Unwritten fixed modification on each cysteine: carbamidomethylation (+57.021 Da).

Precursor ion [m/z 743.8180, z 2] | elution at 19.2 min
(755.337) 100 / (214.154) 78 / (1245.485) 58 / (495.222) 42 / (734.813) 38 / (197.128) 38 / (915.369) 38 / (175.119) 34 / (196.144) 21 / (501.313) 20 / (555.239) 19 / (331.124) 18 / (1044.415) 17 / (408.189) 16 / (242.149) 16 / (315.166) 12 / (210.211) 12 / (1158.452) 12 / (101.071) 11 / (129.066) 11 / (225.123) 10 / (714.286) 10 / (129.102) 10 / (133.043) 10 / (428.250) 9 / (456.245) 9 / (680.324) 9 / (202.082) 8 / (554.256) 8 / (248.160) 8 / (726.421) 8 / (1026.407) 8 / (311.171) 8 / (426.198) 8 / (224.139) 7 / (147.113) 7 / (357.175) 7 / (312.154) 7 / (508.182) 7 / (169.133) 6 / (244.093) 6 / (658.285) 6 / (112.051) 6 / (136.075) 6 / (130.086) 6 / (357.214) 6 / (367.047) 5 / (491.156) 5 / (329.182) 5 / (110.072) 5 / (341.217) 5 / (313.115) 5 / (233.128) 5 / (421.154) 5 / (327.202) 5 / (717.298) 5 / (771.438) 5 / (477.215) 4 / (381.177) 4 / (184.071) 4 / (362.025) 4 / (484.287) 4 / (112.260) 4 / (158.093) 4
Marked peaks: 147.11 = y1 +K; 248.16 = y2 +T; 408.19 = y3 +C; 495.22 = y4 +S; 658.29 = y5 +Y; 755.34 = y6 +P; 915.37 = y7 +C; 1044.42 = y8 +E; 1158.45 = y9 +N; 1245.49 = y10 +S; 242.15 = b2 +QI; 329.18 = b3 +S; 129.10 = y1-H2O; 130.09 = y1-NH3; 477.22 = y4-H2O; 1026.41 = y8-H2O; 224.14 = b2-H2O; 225.12 = b2-NH3; 311.17 = b3-H2O; 312.15 = b3-NH3; 426.20 = b4-NH3; 554.26 = b5-H2O; 555.24 = b5-NH3; 714.29 = b6-H2O; 101.07 = a1; 214.15 = a2; 734.81 = precursor-H2O^2; 184.07 = internal-SN-H2O; 202.08 = internal-SN; 244.09 = internal-NE; 313.12 = internal-SNE-H2O; 315.17 = internal-ISN; 331.12 = internal-SNE; 421.15 = internal-CPY; 491.16 = internal-SNEC; 508.18 = internal-CPYS; 133.04 = Imm-C(cam); 136.08 = Imm-Y
Possible sequences:
1. QISNECPYSCTK: 0.99
Elemental formula: C60H95N17O23S2; Monoisotopic mass: 1485.6228 Da; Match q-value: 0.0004; Source protein: Uncharacterized protein LOC116291117 (LOC116291117, A0A6P8HCD2); Order not fixed by the main ion series: Q1-I2

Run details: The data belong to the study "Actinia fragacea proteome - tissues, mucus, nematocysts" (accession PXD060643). The sample is from Actinia fragacea. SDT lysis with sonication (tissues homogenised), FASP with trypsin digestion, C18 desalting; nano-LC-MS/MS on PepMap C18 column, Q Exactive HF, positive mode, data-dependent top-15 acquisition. Sample conditions: extract: SDT buffer protein extract, trypsin digest. For digestion, trypsin was used. Which instrument? Q Exactive HF.